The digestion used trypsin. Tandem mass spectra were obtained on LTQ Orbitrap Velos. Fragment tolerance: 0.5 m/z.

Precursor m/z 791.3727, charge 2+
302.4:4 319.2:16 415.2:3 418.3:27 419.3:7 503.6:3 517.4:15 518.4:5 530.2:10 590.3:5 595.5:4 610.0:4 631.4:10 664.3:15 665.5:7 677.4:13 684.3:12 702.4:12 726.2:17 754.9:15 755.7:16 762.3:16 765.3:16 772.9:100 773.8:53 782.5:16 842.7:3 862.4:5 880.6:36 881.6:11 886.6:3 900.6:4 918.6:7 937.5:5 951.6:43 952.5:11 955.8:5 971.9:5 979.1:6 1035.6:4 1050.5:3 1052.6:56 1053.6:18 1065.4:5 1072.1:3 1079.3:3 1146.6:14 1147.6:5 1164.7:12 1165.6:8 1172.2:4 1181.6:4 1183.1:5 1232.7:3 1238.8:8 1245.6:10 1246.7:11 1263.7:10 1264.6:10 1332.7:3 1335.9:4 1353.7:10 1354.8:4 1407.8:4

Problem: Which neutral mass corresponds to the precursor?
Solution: 1580.731 Da [(m/z − 1.00728) × 2].

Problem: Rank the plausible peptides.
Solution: VEDGETADTFVVSGR
Conf.: almost certain
Could also be: -

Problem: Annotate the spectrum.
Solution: 319.2 y3, 418.3 y4, 419.3 y4 isotope, 517.4 y5, 518.4 y5 isotope, 530.2 b5, 631.4 b6, 664.3 y6, 665.5 y6 isotope, 677.4 y13 2+, 684.3 b7-H2O, 702.4 b7, 765.3 y7, 782.5 precursor-H2O 2+, 862.4 y8-H2O, 880.6 y8, 881.6 y8 isotope, 900.6 b9-H2O, 951.6 y9, 952.5 y9 isotope, 1035.6 y10-NH3, 1052.6 y10, 1053.6 y10 isotope, 1065.4 b10, 1146.6 b11-H2O, 1147.6 b11-H2O isotope, 1164.7 b11 or y11-NH3, 1181.6 y11, 1238.8 y12, 1245.6 b12-H2O, 1263.7 b12, 1332.7 b13-H2O, 1353.7 y13, 1354.8 y13 isotope, 1407.8 b14

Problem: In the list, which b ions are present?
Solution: b5, b6, b7, b10, b12 and b14.

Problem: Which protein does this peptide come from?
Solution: Tr-type G domain-containing protein (A9PF30, Populus trichocarpa), residues 430 to 444; it is shared, with other genes numbering 4.

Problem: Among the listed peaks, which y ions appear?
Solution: y3, y4, y5, y6, y7, y8, y9, y10, y11, y12 and y13.

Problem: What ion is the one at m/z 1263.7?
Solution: At m/z 1263.7: b12, corresponding to the first 12 residues (VEDGETADTFVV), charge 1+.